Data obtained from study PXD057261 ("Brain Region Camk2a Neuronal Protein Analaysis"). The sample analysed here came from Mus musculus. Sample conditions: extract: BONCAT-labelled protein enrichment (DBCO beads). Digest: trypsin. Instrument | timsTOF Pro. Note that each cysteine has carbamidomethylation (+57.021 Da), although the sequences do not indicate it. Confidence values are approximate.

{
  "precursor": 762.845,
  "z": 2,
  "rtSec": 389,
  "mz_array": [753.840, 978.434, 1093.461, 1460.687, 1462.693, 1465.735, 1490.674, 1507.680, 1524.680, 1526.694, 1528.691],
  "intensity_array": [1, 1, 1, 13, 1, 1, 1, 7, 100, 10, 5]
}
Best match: [Formyl]-KM[Oxidation]KDTDSEEEIR (doubtful, 30%) / K[Formyl]M[Oxidation]KDTDSEEEIR (doubtful, 10%) / none of these (tentative, 60%)
Same sequence; the site is what is uncertain.
Measured neutral mass: 1523.675 Da
Interpreted peaks under the best match:
m/z 978.434: y8+
m/z 1093.461: y9+
m/z 753.840: parent-H2O++
m/z 1524.680: parent+